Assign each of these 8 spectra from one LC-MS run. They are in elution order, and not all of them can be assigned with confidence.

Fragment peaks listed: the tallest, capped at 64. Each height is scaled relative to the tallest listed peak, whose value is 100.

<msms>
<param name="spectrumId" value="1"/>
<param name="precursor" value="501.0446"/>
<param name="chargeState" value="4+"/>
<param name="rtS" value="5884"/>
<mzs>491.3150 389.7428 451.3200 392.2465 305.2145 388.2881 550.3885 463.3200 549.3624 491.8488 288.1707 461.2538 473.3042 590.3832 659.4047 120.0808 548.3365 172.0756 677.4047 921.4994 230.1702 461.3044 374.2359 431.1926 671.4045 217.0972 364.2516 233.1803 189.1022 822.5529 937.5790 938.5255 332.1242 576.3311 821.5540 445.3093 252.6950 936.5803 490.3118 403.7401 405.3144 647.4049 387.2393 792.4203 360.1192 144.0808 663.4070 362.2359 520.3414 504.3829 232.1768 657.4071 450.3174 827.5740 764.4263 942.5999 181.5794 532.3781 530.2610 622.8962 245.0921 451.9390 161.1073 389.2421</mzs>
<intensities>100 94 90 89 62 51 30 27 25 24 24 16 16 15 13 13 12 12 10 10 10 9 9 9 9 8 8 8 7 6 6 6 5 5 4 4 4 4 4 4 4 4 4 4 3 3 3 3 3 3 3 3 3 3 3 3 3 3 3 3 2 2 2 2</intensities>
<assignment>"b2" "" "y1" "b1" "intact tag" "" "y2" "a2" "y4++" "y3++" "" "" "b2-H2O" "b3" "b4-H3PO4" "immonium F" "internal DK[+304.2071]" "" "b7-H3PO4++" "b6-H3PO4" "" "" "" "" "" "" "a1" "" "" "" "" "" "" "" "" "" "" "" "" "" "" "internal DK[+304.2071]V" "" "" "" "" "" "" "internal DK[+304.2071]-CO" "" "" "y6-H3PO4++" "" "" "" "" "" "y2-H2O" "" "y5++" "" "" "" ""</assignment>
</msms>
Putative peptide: [+304.2071]-SVVS[+79.9663]FDK[+304.2071]VK[+304.2071] - 0.99

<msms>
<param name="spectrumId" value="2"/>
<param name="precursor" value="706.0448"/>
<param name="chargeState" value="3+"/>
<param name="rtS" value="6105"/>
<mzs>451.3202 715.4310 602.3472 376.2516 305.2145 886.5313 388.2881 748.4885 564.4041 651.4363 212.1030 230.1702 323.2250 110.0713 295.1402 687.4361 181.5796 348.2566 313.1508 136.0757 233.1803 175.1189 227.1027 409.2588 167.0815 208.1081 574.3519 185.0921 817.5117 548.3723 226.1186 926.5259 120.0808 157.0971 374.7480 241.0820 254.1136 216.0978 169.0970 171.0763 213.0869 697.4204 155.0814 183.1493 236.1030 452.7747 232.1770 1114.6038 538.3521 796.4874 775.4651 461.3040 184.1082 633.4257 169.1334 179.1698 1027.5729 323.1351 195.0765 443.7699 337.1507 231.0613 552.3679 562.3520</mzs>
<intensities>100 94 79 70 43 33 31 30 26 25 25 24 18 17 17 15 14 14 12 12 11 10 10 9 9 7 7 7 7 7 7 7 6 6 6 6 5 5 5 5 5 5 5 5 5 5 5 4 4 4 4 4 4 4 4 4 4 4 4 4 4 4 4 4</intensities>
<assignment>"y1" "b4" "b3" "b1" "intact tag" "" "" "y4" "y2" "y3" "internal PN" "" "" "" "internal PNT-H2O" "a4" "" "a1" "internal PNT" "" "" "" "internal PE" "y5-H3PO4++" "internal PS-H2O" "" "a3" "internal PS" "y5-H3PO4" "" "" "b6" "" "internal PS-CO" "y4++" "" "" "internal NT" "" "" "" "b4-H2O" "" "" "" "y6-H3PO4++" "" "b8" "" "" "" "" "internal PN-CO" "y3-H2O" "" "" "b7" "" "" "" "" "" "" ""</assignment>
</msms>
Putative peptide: [+304.2071]-APELPNTSSS[+79.9663]PSLK[+304.2071] - 0.98

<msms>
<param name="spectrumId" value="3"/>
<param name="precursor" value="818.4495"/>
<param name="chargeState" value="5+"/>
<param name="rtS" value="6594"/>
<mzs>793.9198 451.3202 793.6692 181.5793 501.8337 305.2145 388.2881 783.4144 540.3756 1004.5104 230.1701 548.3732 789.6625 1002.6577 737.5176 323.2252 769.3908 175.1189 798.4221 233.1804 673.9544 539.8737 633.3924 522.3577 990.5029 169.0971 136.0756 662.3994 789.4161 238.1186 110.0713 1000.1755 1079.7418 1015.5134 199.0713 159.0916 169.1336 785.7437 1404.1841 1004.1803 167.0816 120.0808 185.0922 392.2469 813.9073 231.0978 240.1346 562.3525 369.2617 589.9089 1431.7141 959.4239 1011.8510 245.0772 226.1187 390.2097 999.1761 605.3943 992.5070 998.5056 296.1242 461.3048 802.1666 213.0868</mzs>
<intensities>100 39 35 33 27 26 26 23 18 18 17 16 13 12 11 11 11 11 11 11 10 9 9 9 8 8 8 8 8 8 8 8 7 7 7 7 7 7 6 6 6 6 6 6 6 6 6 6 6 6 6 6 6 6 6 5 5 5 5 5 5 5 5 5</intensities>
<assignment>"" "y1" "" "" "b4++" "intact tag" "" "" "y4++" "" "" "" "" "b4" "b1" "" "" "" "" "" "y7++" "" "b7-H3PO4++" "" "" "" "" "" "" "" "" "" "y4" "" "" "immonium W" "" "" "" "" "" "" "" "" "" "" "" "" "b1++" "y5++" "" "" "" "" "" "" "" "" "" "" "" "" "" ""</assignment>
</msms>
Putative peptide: [+304.2071]-K[+304.2071]PPAPPS[+79.9663]PVQSQS[+79.9663]PSTNWSPAVPVK[+304.2071]K[+304.2071] - 0.35 or [+304.2071]-K[+304.2071]PPAPPS[+79.9663]PVQSQSPSTNWS[+79.9663]PAVPVK[+304.2071]K[+304.2071] - 0.15 or [+304.2071]-K[+304.2071]PPAPPS[+79.9663]PVQS[+79.9663]QSPSTNWSPAVPVK[+304.2071]K[+304.2071] - 0.15 or [+304.2071]-K[+304.2071]PPAPPS[+79.9663]PVQSQSPS[+79.9663]TNWSPAVPVK[+304.2071]K[+304.2071] - 0.10 or none of these - 0.25
The fragments leave the site open.

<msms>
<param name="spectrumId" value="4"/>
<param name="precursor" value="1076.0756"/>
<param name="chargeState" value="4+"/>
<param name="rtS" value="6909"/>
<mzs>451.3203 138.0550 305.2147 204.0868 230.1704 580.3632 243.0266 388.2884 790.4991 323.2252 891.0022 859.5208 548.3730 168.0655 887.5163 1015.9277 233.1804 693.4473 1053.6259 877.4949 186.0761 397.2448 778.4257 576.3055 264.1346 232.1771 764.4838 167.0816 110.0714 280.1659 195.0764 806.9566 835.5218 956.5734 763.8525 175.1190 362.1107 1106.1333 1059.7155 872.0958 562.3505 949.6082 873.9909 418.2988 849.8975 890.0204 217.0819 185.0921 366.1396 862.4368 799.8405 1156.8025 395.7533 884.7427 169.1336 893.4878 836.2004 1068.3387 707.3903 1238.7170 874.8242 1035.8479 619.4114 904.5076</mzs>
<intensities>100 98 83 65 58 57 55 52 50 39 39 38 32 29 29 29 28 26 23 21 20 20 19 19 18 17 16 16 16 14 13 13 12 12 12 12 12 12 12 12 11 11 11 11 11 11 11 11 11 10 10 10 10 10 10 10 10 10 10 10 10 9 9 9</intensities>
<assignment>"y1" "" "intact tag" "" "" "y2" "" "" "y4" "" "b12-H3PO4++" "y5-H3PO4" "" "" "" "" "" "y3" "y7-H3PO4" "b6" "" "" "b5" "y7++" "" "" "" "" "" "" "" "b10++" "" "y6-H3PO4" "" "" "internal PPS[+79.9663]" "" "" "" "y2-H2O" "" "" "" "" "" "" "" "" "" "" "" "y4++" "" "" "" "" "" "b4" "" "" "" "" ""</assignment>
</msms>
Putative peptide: [+304.2071]-DSISAVSSEK[+304.2071]VS[+79.9663]PSK[+304.2071]SPSLSPSPPS[+79.9663]PLEK[+304.2071] - 0.60 or [+304.2071]-DSISAVSSEK[+304.2071]VSPSK[+304.2071]SPSLS[+79.9663]PSPPS[+79.9663]PLEK[+304.2071] - 0.10 or [+304.2071]-DSISAVSSEK[+304.2071]VSPSK[+304.2071]SPSLSPS[+79.9663]PPS[+79.9663]PLEK[+304.2071] - 0.05 or [+304.2071]-DSISAVSSEK[+304.2071]VSPSK[+304.2071]S[+79.9663]PSLSPSPPS[+79.9663]PLEK[+304.2071] - 0.05 or none of these - 0.20
The fragments leave the site open.

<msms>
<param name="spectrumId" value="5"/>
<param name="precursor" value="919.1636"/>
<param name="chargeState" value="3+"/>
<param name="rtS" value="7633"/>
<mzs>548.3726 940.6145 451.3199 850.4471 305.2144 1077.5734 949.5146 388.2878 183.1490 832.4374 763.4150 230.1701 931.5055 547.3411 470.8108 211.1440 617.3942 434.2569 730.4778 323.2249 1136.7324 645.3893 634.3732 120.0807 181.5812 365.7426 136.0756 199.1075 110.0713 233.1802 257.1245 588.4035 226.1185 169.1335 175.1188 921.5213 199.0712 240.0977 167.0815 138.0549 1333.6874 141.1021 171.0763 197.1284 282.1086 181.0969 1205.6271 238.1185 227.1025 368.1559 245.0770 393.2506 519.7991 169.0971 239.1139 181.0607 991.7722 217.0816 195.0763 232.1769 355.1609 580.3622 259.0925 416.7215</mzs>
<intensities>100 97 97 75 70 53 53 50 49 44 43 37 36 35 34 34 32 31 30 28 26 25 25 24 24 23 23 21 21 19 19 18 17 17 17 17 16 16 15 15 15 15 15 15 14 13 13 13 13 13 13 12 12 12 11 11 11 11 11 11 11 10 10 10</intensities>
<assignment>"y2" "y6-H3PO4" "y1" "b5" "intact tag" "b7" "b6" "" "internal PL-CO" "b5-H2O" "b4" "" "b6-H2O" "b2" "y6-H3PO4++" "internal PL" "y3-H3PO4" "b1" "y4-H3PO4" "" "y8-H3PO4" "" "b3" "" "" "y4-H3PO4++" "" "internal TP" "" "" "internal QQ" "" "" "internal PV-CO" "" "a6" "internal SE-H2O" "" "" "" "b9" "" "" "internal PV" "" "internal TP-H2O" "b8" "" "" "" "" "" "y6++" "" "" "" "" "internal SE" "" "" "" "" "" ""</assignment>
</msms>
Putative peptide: [+304.2071]-ELSESVQQQSTPVPLIS[+79.9663]PK[+304.2071] - 0.99

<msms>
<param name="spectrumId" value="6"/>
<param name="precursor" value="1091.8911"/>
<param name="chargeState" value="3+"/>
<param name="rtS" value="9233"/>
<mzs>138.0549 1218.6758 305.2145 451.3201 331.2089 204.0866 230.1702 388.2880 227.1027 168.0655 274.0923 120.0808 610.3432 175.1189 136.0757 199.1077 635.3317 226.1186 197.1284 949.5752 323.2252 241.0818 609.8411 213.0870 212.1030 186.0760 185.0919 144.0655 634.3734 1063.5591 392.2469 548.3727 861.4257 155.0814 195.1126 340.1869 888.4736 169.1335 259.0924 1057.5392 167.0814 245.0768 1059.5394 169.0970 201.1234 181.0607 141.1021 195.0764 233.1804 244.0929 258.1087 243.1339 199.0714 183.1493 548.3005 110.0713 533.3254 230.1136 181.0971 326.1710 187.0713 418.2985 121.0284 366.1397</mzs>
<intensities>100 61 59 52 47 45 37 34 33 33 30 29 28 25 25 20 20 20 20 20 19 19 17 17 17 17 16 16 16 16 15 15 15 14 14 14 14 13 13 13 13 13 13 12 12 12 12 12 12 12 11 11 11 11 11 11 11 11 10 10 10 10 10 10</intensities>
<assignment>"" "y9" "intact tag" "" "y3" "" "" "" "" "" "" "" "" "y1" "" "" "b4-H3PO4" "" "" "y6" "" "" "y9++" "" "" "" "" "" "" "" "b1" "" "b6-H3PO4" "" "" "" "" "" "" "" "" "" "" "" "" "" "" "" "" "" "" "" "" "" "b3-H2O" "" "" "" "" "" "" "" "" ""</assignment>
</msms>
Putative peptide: [+304.2071]-SSSS[+79.9663]PELQTLQDILGDPGDK[+304.2071]ADVGR - 0.50 or [+304.2071]-SSS[+79.9663]SPELQTLQDILGDPGDK[+304.2071]ADVGR - 0.20 or [+304.2071]-SS[+79.9663]SSPELQTLQDILGDPGDK[+304.2071]ADVGR - 0.15
The fragments leave the site open.

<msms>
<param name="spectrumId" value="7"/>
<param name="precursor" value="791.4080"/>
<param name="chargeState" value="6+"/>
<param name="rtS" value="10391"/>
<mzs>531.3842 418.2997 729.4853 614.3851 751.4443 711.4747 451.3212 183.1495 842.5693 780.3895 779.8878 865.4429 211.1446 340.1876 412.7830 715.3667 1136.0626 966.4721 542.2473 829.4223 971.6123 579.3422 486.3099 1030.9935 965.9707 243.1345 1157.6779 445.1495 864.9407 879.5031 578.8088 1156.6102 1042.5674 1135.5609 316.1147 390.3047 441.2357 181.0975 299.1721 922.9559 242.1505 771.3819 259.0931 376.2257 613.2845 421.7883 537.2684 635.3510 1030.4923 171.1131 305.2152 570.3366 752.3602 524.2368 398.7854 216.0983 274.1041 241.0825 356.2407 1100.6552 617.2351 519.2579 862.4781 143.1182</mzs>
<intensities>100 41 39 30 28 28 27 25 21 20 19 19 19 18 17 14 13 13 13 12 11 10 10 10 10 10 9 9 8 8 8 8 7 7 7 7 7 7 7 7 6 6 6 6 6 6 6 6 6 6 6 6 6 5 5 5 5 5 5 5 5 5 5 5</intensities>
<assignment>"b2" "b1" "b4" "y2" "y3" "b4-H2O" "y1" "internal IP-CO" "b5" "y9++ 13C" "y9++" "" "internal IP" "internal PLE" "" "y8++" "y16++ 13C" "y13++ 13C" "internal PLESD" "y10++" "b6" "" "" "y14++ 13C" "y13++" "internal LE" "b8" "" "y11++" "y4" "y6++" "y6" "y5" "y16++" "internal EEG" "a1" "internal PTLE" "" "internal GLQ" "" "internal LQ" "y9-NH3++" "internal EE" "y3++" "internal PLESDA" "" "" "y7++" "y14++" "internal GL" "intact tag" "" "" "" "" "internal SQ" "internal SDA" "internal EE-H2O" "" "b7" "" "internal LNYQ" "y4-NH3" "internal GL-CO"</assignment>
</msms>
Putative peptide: [+304.2071]-IIPTLEEGLQLPS[+79.9663]PTATSQLPLESDAVEC[+57.0215]LNYQHYK[+304.2071] - 0.65 or [+304.2071]-IIPTLEEGLQLPSPTATS[+79.9663]QLPLESDAVEC[+57.0215]LNYQHYK[+304.2071] - 0.15 or [+304.2071]-IIPTLEEGLQLPSPT[+79.9663]ATSQLPLESDAVEC[+57.0215]LNYQHYK[+304.2071] - 0.10 or [+304.2071]-IIPTLEEGLQLPSPTAT[+79.9663]SQLPLESDAVEC[+57.0215]LNYQHYK[+304.2071] - 0.10
The fragments leave the site open.

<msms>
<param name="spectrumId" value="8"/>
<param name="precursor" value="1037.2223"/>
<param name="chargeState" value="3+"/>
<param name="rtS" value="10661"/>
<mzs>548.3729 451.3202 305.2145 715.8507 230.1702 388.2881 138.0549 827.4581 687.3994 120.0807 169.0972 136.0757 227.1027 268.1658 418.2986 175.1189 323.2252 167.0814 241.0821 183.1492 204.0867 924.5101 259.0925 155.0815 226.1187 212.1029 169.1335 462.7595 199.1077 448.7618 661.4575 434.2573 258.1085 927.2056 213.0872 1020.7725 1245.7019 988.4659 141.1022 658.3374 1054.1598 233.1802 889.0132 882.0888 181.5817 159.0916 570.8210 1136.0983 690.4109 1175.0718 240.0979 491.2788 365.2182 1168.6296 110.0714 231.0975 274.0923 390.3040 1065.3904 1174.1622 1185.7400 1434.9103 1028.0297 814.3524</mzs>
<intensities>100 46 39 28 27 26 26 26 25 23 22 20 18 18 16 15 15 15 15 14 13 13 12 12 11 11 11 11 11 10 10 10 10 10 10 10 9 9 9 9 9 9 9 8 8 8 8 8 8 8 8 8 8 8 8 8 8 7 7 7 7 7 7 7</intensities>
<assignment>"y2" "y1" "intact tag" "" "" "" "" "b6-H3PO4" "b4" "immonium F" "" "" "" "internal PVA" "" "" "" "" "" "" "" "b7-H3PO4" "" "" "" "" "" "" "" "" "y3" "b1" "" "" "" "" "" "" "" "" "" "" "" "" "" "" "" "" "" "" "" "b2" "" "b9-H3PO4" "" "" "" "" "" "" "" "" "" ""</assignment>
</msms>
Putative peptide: [+304.2071]-EGPVAS[+79.9663]PPFM[+15.9949]DLEQAVLPAVIPK[+304.2071] - 0.90

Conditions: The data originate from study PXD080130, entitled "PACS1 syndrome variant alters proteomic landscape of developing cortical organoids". Source species: Homo sapiens. Conditions of this sample: material: cortical organoids. Proteolysis: trypsin. Acquisition details: instrument Orbitrap Fusion Lumos, fragmentation HCD.